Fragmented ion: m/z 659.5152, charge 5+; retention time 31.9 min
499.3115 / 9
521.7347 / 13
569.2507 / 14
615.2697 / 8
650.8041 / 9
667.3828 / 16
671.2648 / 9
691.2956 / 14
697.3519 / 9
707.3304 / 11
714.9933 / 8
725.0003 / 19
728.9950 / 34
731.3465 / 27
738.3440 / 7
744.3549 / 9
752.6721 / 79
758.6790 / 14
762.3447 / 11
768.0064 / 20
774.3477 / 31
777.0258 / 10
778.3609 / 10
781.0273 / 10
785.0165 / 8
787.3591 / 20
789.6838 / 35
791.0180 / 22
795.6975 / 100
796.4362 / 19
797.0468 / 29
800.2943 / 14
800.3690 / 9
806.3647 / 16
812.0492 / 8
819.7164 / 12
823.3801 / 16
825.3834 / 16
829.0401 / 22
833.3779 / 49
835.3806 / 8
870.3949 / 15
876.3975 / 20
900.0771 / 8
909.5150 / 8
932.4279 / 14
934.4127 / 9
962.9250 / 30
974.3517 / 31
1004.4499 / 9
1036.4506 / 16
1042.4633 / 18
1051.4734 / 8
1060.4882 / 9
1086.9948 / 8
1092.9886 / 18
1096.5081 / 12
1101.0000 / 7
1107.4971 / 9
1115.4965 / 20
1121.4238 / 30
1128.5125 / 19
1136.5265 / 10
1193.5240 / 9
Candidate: VKPSSPAELEALM(+15.99)GPKEYTKFC(+71.04)EEEDAAH
Confidence: 0.70
Fragment assignments:
ion	m/z
y20+++	795.6975
y19+++	752.6721
y21+++	833.3779
y18+++	728.9950
y8	974.3517
y9	1121.4238
y16++	962.9250
y22+++	876.3975
y19++	1128.5125
b8	796.4362
y18++	1092.9886
y17++	1036.4506
b7	667.3828
y24+++	932.4279
y17+++	691.2956
y19-CH4SO++	1096.5081
y6	671.2648
y15++	934.4127
y17-CH4SO++	1004.4499
y23+++	900.0771
b9	909.5150

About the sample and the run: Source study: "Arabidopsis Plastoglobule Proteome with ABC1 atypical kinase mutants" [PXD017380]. Organism(s): Arabidopsis thaliana. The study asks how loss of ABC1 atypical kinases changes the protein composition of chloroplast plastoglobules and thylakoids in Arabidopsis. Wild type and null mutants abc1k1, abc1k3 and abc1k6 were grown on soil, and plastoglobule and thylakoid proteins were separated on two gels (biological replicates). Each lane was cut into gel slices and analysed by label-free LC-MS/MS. The sample: strain: Col-0; time: 2.5 weeks growth; medium: soil, 16 hour photoperiod. Enzymatic digestion was performed using trypsin. These spectra were measured on Q Exactive.